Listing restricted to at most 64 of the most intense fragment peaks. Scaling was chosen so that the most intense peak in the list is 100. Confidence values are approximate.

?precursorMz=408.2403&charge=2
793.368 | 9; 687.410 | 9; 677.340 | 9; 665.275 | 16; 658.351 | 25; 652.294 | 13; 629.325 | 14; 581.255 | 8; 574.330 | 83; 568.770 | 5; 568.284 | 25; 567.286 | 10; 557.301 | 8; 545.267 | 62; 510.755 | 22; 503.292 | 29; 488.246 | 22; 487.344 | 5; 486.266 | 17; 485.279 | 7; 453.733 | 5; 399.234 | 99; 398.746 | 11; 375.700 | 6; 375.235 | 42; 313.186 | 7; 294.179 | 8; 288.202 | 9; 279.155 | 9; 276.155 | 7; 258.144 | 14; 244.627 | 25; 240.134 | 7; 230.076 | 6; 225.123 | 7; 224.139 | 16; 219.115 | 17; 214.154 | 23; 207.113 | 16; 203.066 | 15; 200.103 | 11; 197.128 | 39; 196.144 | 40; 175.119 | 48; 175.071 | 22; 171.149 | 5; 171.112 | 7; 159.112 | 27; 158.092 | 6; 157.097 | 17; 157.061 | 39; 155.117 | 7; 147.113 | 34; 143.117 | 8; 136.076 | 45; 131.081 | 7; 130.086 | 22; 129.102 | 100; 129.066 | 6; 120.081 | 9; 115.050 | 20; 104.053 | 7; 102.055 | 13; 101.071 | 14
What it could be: {"QLAQSLR": "almost certain"}
Mods: none
Theoretical neutral mass: 814.4661 Da
Mass error: -0.1 ppm
Share of listed intensity explained: 33%
Observed mass: 814.466 Da
Order not fixed by the main ion series: none
Assigned peaks:
793.368 | 9 (none); 687.410 | 9 (y6); 677.340 | 9 (none); 665.275 | 16 (none); 658.351 | 25 (none); 652.294 | 13 (none); 629.325 | 14 (none); 581.255 | 8 (none); 574.330 | 83 (y5); 568.770 | 5 (none); 568.284 | 25 (none); 567.286 | 10 (none); 557.301 | 8 (y5-NH3); 545.267 | 62 (none); 510.755 | 22 (none); 503.292 | 29 (y4); 488.246 | 22 (none); 487.344 | 5 (none); 486.266 | 17 (y4-NH3); 485.279 | 7 (y4-H2O); 453.733 | 5 (none); 399.234 | 99 (p-H2O²⁺); 398.746 | 11 (none); 375.700 | 6 (none); 375.235 | 42 (y3); 313.186 | 7 (b3); 294.179 | 8 (none); 288.202 | 9 (y2); 279.155 | 9 (y5-NH3²⁺); 276.155 | 7 (none); 258.144 | 14 (none); 244.627 | 25 (none); 240.134 | 7 (none); 230.076 | 6 (none); 225.123 | 7 (b2-NH3); 224.139 | 16 (b2-H2O); 219.115 | 17 (none); 214.154 | 23 (a2); 207.113 | 16 (none); 203.066 | 15 (none); 200.103 | 11 (none); 197.128 | 39 (none); 196.144 | 40 (none); 175.119 | 48 (y1); 175.071 | 22 (none); 171.149 | 5 (none); 171.112 | 7 (none); 159.112 | 27 (none); 158.092 | 6 (y1-NH3); 157.097 | 17 (none); 157.061 | 39 (none); 155.117 | 7 (none); 147.113 | 34 (none); 143.117 | 8 (none); 136.076 | 45 (none); 131.081 | 7 (none); 130.086 | 22 (none); 129.102 | 100 (none); 129.066 | 6 (none); 120.081 | 9 (none); 115.050 | 20 (none); 104.053 | 7 (none); 102.055 | 13 (none); 101.071 | 14 (a1)

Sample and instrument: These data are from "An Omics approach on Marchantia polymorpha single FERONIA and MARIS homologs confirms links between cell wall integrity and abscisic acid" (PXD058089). Organism: Marchantia polymorpha. Experimental condition: run type: fraction series; material: thallus with rhizoids; pooled conditions: Tak-1, Tak-2, Mpfer-1, Mpmri-1; extract: strong cation exchange fractionation; fraction: SCX fraction 6. The protease here was trypsin. The mass spectrometer used was Q Exactive Plus, with HCD as the fragmentation method.